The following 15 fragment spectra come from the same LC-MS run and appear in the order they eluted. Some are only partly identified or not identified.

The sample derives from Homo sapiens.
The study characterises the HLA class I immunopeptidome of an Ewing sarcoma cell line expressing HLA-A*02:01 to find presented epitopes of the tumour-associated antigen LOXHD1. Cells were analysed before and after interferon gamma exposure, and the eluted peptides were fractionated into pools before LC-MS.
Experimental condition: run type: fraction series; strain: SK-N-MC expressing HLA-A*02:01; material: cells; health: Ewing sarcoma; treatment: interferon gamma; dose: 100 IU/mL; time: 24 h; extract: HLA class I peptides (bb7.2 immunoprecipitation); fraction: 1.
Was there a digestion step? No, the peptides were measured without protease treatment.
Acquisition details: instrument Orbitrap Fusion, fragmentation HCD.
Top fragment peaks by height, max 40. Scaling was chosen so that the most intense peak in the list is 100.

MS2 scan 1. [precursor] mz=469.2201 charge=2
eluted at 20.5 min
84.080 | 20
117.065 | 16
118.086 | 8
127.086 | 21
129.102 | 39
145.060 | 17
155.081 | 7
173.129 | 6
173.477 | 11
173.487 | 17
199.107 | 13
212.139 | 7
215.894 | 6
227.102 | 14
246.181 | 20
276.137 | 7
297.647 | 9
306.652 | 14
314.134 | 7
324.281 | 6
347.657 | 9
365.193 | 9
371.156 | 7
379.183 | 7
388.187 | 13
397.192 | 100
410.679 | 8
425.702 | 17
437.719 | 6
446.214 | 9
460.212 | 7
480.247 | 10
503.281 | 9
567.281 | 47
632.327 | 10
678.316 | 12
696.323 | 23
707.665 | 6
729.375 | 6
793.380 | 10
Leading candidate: SGPESSM[+15.9949]KV
Match confidence: 0.99
Mods: oxidation on M7
Monoisotopic mass: 936.4222 Da
Precursor mass error: +3.6 ppm
Matched intensity: 74%
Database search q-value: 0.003
Ions assigned:
84.080 | 20 = K-NH3 immonium
117.065 | 16 = a2
118.086 | 8 = y1
127.086 | 21 = int. GP-CO
129.102 | 39 = none
145.060 | 17 = b2
155.081 | 7 = int. GP
173.129 | 6 = none
173.477 | 11 = none
173.487 | 17 = none
199.107 | 13 = int. PE-CO
212.139 | 7 = none
215.894 | 6 = none
227.102 | 14 = int. PE
246.181 | 20 = y2
276.137 | 7 = int. M[+15.9949]K
297.647 | 9 = none
306.652 | 14 = none
314.134 | 7 = int. PES
324.281 | 6 = none
347.657 | 9 = none
365.193 | 9 = y7-CH4SO^2+
371.156 | 7 = b4
379.183 | 7 = none
388.187 | 13 = y7-H2O^2+
397.192 | 100 = y7^2+
410.679 | 8 = b8^2+
425.702 | 17 = y8^2+
437.719 | 6 = none
446.214 | 9 = none
460.212 | 7 = prec-H2O^2+
480.247 | 10 = y4
503.281 | 9 = y5-CH4SO
567.281 | 47 = y5
632.327 | 10 = y6-CH4SO
678.316 | 12 = y6-H2O
696.323 | 23 = y6
707.665 | 6 = none
729.375 | 6 = y7-CH4SO
793.380 | 10 = y7

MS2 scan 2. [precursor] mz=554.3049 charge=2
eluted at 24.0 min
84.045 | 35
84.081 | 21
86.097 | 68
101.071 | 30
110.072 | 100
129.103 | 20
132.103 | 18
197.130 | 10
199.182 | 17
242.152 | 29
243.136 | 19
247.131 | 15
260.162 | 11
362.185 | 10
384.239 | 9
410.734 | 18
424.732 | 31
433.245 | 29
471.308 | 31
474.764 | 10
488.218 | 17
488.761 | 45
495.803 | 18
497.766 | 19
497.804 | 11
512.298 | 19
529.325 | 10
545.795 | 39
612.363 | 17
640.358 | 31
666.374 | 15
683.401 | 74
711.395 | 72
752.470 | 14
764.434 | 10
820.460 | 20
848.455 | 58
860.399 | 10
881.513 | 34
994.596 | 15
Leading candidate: RLNQQAHQL
Match confidence: 0.95
Mods: none
Monoisotopic mass: 1106.5945 Da
Precursor mass error: +0.7 ppm
Matched intensity: 67%
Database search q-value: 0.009
Ions assigned:
84.045 | 35 = Q-NH3 immonium
84.081 | 21 = none
86.097 | 68 = L/I immonium
101.071 | 30 = Q immonium
110.072 | 100 = H immonium
129.103 | 20 = none
132.103 | 18 = y1
197.130 | 10 = none
199.182 | 17 = none
242.152 | 29 = y2-H2O
243.136 | 19 = y2-NH3
247.131 | 15 = none
260.162 | 11 = y2
362.185 | 10 = none
384.239 | 9 = b3
410.734 | 18 = none
424.732 | 31 = b7^2+
433.245 | 29 = none
471.308 | 31 = none
474.764 | 10 = none
488.218 | 17 = none
488.761 | 45 = b8^2+
495.803 | 18 = none
497.766 | 19 = none
497.804 | 11 = none
512.298 | 19 = b4
529.325 | 10 = none
545.795 | 39 = prec-NH3^2+
612.363 | 17 = a5
640.358 | 31 = b5
666.374 | 15 = none
683.401 | 74 = a6
711.395 | 72 = b6
752.470 | 14 = none
764.434 | 10 = none
820.460 | 20 = a7
848.455 | 58 = b7
860.399 | 10 = none
881.513 | 34 = none
994.596 | 15 = none

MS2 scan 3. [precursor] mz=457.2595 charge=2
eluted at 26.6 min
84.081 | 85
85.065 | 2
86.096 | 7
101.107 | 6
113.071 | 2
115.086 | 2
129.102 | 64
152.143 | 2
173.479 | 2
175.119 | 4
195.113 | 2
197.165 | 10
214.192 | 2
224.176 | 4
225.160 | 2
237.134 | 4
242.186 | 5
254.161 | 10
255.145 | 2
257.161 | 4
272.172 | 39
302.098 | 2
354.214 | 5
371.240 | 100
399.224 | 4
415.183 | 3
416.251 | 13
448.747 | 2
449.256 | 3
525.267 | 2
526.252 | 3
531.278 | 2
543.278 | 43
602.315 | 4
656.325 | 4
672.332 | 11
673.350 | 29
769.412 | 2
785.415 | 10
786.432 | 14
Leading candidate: KLGEDPRV
Match confidence: 0.70
Next best: other 0.30
Ions assigned:
84.081 | 85 = K-NH3 immonium
85.065 | 2 = none
86.096 | 7 = L/I immonium
101.107 | 6 = a1
113.071 | 2 = none
115.086 | 2 = none
129.102 | 64 = none
152.143 | 2 = none
173.479 | 2 = none
175.119 | 4 = none
195.113 | 2 = none
197.165 | 10 = none
214.192 | 2 = a2
224.176 | 4 = b2-H2O
225.160 | 2 = b2-NH3
237.134 | 4 = none
242.186 | 5 = b2
254.161 | 10 = none
255.145 | 2 = none
257.161 | 4 = y2-NH3
272.172 | 39 = none
302.098 | 2 = int. GED
354.214 | 5 = y3-NH3
371.240 | 100 = y3
399.224 | 4 = none
415.183 | 3 = int. LGED
416.251 | 13 = none
448.747 | 2 = prec-NH3^2+
449.256 | 3 = none
525.267 | 2 = b5-H2O
526.252 | 3 = b5-NH3
531.278 | 2 = none
543.278 | 43 = b5
602.315 | 4 = none
656.325 | 4 = none
672.332 | 11 = y6
673.350 | 29 = none
769.412 | 2 = none
785.415 | 10 = y7
786.432 | 14 = none

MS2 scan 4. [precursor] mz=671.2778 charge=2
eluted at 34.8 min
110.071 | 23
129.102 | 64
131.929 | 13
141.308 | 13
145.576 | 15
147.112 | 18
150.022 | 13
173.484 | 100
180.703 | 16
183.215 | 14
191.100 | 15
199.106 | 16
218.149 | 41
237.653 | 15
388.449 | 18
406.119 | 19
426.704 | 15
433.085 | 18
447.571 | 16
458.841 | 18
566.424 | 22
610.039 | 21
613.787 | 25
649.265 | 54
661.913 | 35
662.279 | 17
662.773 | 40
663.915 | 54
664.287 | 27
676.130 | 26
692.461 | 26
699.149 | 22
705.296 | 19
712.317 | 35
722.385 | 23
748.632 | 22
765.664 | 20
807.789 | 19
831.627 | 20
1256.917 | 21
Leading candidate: not identified

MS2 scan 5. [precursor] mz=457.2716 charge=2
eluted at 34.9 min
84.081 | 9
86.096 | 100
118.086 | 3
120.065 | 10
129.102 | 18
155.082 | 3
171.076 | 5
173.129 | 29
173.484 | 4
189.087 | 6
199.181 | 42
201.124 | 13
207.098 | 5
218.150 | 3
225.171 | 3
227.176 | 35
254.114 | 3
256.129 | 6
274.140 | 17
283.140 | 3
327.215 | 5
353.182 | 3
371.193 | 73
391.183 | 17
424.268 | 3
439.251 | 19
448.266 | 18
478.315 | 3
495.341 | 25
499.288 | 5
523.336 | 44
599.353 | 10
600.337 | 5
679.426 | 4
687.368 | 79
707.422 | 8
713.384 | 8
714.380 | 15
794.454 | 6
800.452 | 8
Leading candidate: ILSTKPPGT
Match confidence: 0.99
Mods: none
Monoisotopic mass: 912.5280 Da
Precursor mass error: +0.7 ppm
Matched intensity: 69%
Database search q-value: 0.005
Ions assigned:
84.081 | 9 = K-NH3 immonium
86.096 | 100 = L/I immonium
118.086 | 3 = none
120.065 | 10 = y1
129.102 | 18 = none
155.082 | 3 = int. PG
171.076 | 5 = int. ST-H2O
173.129 | 29 = int. LS-CO
173.484 | 4 = none
189.087 | 6 = int. ST
199.181 | 42 = a2
201.124 | 13 = int. LS
207.098 | 5 = none
218.150 | 3 = none
225.171 | 3 = none
227.176 | 35 = b2
254.114 | 3 = none
256.129 | 6 = y3-H2O
274.140 | 17 = y3
283.140 | 3 = none
327.215 | 5 = none
353.182 | 3 = y4-H2O
371.193 | 73 = y4
391.183 | 17 = none
424.268 | 3 = none
439.251 | 19 = none
448.266 | 18 = prec-H2O^2+
478.315 | 3 = none
495.341 | 25 = none
499.288 | 5 = y5
523.336 | 44 = none
599.353 | 10 = none
600.337 | 5 = y6
679.426 | 4 = none
687.368 | 79 = y7
707.422 | 8 = none
713.384 | 8 = none
714.380 | 15 = none
794.454 | 6 = none
800.452 | 8 = y8

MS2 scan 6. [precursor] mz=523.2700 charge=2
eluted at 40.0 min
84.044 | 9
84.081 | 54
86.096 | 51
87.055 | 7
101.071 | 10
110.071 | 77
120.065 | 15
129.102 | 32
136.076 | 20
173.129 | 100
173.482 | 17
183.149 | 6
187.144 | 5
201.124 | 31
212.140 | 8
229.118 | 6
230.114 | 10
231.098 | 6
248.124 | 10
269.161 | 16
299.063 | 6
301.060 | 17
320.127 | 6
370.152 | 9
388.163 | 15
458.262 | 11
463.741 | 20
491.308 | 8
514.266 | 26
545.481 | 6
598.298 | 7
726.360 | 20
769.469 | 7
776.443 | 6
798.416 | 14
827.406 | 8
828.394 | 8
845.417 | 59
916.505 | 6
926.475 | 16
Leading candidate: not identified

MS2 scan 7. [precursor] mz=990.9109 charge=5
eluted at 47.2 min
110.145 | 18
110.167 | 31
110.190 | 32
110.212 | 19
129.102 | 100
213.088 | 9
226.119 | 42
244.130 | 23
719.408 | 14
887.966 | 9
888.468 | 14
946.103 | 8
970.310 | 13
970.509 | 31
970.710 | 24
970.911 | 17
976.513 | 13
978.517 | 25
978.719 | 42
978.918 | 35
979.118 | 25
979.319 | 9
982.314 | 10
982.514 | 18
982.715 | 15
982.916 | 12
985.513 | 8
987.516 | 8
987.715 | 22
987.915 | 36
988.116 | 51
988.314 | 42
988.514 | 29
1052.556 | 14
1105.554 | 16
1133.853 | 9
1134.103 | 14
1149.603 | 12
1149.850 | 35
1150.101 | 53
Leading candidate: no peptide assigned

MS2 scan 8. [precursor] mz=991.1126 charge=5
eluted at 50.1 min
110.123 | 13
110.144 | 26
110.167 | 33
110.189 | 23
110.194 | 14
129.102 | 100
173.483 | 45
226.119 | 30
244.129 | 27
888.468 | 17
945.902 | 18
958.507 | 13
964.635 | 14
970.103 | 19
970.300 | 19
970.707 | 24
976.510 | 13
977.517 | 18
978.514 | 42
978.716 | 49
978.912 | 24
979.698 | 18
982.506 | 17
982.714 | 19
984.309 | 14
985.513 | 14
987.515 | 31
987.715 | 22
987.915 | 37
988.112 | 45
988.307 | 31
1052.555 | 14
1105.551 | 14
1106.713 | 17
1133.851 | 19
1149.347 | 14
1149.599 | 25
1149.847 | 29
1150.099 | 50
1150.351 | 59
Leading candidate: unidentified

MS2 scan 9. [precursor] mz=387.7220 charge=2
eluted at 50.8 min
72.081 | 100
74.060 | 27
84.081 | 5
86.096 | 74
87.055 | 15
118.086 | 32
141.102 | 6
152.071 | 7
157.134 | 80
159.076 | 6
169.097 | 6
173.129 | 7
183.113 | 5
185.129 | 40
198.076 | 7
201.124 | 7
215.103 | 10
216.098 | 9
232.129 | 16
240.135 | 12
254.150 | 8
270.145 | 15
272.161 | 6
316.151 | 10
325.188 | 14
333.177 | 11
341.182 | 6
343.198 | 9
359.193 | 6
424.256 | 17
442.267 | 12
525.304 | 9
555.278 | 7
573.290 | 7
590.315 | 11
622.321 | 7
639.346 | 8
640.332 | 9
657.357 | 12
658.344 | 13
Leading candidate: ALGTVTNV
Match confidence: 0.85
Next best: other 0.15
Mods: none
Monoisotopic mass: 773.4283 Da
Precursor mass error: +1.5 ppm
Matched intensity: 87%
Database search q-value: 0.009
Ions assigned:
72.081 | 100 = V immonium
74.060 | 27 = T immonium
84.081 | 5 = none
86.096 | 74 = L/I immonium
87.055 | 15 = N immonium
118.086 | 32 = y1
141.102 | 6 = none
152.071 | 7 = none
157.134 | 80 = a2
159.076 | 6 = int. GT
169.097 | 6 = none
173.129 | 7 = int. TV-CO
183.113 | 5 = int. TV-H2O
185.129 | 40 = b2
198.076 | 7 = none
201.124 | 7 = int. TV
215.103 | 10 = y2-NH3
216.098 | 9 = int. TN
232.129 | 16 = y2
240.135 | 12 = none
254.150 | 8 = int. LGT-H2O
270.145 | 15 = none
272.161 | 6 = int. LGT
316.151 | 10 = y3-NH3
325.188 | 14 = b4-H2O
333.177 | 11 = y3
341.182 | 6 = none
343.198 | 9 = b4
359.193 | 6 = int. GTVT
424.256 | 17 = b5-H2O
442.267 | 12 = b5
525.304 | 9 = b6-H2O
555.278 | 7 = none
573.290 | 7 = y6-NH3
590.315 | 11 = y6
622.321 | 7 = none
639.346 | 8 = b7-H2O
640.332 | 9 = b7-NH3
657.357 | 12 = b7
658.344 | 13 = none

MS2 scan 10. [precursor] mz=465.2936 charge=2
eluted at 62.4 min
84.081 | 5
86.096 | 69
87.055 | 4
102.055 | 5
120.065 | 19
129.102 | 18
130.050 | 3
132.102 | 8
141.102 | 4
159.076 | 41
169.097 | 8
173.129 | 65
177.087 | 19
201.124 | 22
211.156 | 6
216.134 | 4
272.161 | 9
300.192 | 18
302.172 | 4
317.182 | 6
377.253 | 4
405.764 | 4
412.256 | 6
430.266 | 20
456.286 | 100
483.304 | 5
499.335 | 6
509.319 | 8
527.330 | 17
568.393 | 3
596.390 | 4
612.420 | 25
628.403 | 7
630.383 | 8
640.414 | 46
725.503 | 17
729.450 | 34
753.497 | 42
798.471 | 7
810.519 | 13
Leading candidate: SLVRAILGT
Match confidence: 0.95
Mods: none
Monoisotopic mass: 928.5706 Da
Precursor mass error: +2.2 ppm
Matched intensity: 63%
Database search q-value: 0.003
Ions assigned:
84.081 | 5 = none
86.096 | 69 = L/I immonium
87.055 | 4 = none
102.055 | 5 = y1-H2O
120.065 | 19 = y1
129.102 | 18 = none
130.050 | 3 = none
132.102 | 8 = none
141.102 | 4 = none
159.076 | 41 = y2-H2O
169.097 | 8 = none
173.129 | 65 = a2
177.087 | 19 = y2
201.124 | 22 = b2
211.156 | 6 = none
216.134 | 4 = none
272.161 | 9 = y3-H2O
300.192 | 18 = b3
302.172 | 4 = none
317.182 | 6 = none
377.253 | 4 = b7^2+
405.764 | 4 = b8^2+
412.256 | 6 = none
430.266 | 20 = none
456.286 | 100 = none
483.304 | 5 = none
499.335 | 6 = a5
509.319 | 8 = b5-H2O
527.330 | 17 = b5
568.393 | 3 = none
596.390 | 4 = none
612.420 | 25 = a6
628.403 | 7 = none
630.383 | 8 = none
640.414 | 46 = b6
725.503 | 17 = a7
729.450 | 34 = none
753.497 | 42 = b7
798.471 | 7 = none
810.519 | 13 = b8
Likely interfering peptide: SLTSKIPAL (2+, m/z 465.29): y1 132.102, b3 302.172, y6 628.403, b6 630.383, y7 729.450, b8 798.471

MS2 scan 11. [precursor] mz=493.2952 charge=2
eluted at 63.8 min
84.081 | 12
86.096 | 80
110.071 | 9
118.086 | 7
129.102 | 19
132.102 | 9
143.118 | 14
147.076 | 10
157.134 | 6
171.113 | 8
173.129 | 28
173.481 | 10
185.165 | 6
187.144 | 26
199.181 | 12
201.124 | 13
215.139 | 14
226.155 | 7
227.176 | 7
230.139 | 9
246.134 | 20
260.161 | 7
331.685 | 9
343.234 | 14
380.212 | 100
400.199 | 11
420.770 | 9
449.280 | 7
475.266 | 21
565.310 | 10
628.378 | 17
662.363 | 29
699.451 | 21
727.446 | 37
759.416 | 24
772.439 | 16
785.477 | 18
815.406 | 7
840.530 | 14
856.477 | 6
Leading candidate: no confident match

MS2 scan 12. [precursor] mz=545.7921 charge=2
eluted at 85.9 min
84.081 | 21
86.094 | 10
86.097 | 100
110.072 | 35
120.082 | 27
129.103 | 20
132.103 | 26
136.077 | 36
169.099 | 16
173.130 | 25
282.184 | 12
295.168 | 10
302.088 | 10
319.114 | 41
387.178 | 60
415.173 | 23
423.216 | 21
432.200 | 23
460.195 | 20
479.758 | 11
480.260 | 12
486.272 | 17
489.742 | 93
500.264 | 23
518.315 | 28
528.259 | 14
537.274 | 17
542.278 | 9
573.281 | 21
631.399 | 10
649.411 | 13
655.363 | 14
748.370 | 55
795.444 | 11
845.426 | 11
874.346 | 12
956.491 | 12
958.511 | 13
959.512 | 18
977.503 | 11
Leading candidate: unassigned

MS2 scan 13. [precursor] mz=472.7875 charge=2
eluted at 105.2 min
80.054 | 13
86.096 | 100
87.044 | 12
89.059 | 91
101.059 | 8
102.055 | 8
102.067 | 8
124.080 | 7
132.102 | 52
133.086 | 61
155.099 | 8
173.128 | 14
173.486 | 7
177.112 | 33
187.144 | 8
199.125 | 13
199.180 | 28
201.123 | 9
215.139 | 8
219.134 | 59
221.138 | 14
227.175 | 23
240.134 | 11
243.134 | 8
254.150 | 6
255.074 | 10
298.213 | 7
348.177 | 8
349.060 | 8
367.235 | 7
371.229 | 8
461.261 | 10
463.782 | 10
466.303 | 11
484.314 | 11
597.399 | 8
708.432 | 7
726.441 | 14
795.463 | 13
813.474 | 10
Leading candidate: LLASVLESL
Match confidence: 0.80
Next best: LSGLLLESI 0.05
Ions assigned (best match):
80.054 | 13 = none
86.096 | 100 = L/I immonium
87.044 | 12 = none
89.059 | 91 = none
101.059 | 8 = none
102.055 | 8 = E immonium
102.067 | 8 = none
124.080 | 7 = none
132.102 | 52 = y1
133.086 | 61 = none
155.099 | 8 = none
173.128 | 14 = none
173.486 | 7 = none
177.112 | 33 = none
187.144 | 8 = none
199.125 | 13 = none
199.180 | 28 = a2
201.123 | 9 = y2-H2O
215.139 | 8 = int. LE-CO
219.134 | 59 = y2
221.138 | 14 = none
227.175 | 23 = b2
240.134 | 11 = none
243.134 | 8 = int. LE
254.150 | 6 = none
255.074 | 10 = none
298.213 | 7 = b3
348.177 | 8 = y3
349.060 | 8 = none
367.235 | 7 = b4-H2O
371.229 | 8 = int. LASV
461.261 | 10 = y4
463.782 | 10 = prec-H2O^2+
466.303 | 11 = b5-H2O
484.314 | 11 = b5
597.399 | 8 = b6
708.432 | 7 = b7-H2O
726.441 | 14 = b7
795.463 | 13 = b8-H2O
813.474 | 10 = b8

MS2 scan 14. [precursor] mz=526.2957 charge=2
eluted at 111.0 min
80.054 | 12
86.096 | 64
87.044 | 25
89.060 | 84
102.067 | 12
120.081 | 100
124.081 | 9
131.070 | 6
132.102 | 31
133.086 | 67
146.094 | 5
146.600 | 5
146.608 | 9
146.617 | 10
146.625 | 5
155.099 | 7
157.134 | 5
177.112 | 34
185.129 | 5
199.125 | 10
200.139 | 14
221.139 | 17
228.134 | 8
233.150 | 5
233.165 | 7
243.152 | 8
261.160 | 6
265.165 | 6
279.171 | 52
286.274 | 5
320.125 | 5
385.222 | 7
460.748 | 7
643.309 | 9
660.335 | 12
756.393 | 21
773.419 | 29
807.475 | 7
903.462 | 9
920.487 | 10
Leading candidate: NLGDFLIFL
Match confidence: 0.85
Next best: other 0.15
Mods: none
Monoisotopic mass: 1050.5750 Da
Precursor mass error: +1.8 ppm
Matched intensity: 49%
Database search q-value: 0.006
Ions assigned:
80.054 | 12 = none
86.096 | 64 = L/I immonium
87.044 | 25 = none
89.060 | 84 = none
102.067 | 12 = none
120.081 | 100 = F immonium
124.081 | 9 = none
131.070 | 6 = none
132.102 | 31 = y1
133.086 | 67 = none
146.094 | 5 = none
146.600 | 5 = none
146.608 | 9 = none
146.617 | 10 = none
146.625 | 5 = none
155.099 | 7 = none
157.134 | 5 = none
177.112 | 34 = none
185.129 | 5 = none
199.125 | 10 = none
200.139 | 14 = a2
221.139 | 17 = none
228.134 | 8 = b2
233.150 | 5 = none
233.165 | 7 = none
243.152 | 8 = none
261.160 | 6 = y2-H2O
265.165 | 6 = none
279.171 | 52 = y2
286.274 | 5 = none
320.125 | 5 = int. GDF
385.222 | 7 = none
460.748 | 7 = none
643.309 | 9 = b6-NH3
660.335 | 12 = b6
756.393 | 21 = b7-NH3
773.419 | 29 = b7
807.475 | 7 = none
903.462 | 9 = b8-NH3
920.487 | 10 = b8

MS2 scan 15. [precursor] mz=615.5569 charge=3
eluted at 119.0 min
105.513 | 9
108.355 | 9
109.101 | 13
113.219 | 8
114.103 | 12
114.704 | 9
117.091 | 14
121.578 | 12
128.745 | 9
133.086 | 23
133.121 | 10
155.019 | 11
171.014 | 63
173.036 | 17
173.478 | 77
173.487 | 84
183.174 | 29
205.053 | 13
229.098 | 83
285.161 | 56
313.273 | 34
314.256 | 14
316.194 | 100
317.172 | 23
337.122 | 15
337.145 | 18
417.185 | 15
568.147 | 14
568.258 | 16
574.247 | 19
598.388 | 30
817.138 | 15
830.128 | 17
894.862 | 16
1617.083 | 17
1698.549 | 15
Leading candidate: unassigned